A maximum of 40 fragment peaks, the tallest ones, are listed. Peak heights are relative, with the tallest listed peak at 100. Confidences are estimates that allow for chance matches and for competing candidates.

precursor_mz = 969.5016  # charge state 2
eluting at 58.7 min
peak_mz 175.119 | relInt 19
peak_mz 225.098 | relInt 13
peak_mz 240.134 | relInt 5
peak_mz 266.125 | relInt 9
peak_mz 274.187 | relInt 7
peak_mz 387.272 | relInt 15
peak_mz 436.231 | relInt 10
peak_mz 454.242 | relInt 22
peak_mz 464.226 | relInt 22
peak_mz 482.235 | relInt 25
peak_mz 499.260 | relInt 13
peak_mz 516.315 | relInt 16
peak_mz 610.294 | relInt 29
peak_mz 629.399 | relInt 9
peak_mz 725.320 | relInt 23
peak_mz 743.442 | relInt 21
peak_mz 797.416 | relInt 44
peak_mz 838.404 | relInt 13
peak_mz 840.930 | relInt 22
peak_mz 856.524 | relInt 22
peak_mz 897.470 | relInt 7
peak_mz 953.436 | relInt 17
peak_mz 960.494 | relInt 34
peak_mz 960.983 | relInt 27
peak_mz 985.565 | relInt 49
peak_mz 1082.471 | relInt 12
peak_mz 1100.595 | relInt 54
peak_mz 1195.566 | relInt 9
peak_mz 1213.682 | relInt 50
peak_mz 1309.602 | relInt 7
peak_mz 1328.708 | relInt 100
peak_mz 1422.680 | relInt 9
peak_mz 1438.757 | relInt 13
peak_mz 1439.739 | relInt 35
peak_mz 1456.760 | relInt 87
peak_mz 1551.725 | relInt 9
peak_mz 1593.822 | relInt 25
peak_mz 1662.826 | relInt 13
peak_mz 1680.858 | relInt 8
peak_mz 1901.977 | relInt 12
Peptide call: GSLSHQDLDELNIEIVR (secure)
PTMs: none; Matched intensity: 95%; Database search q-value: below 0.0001; Order not fixed by the main ion series: G1-S2
Explained peaks:
| m/z | ion |
|---|---|
| 175.119 | y1 +R |
| 274.187 | y2 +V |
| 387.272 | y3 +I |
| 516.315 | y4 +E |
| 629.399 | y5 +I |
| 743.442 | y6 +N |
| 856.524 | y7 +L |
| 985.565 | y8 +E |
| 1100.595 | y9 +D |
| 1213.682 | y10 +L |
| 1328.708 | y11 +D |
| 1456.760 | y12 +Q |
| 1593.822 | y13 +H |
| 797.416 | y13 2+ |
| 1680.858 | y14 +S |
| 840.930 | y14 2+ |
| 897.470 | y15 2+ +L |
| 482.235 | b5 |
| 610.294 | b6 +Q |
| 725.320 | b7 +D |
| 838.404 | b8 +L |
| 953.436 | b9 +D |
| 1082.471 | b10 +E |
| 1195.566 | b11 +L |
| 1309.602 | b12 +N |
| 1422.680 | b13 +I |
| 1551.725 | b14 +E |
| 1438.757 | y12-H2O |
| 1439.739 | y12-NH3 |
| 240.134 | b3-H2O |
| 464.226 | b5-H2O |
| 454.242 | a5 |
| 960.494 | p-H2O 2+ |
| 960.983 | p-NH3 2+ |
| 225.098 | internal-SH |
| 266.125 | internal-HQ |

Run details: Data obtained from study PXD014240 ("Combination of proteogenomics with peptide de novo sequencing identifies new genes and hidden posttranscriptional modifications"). Source organism: Sordaria macrospora. Recorded for this sample: strain: R19027 (wild type); genotype: wild type; genome: PRJNA391581; material: mycelium; time: 7 days; medium: BMM liquid medium; method: trypsin digestion, pH 8. Peptides were produced with trypsin as the protease.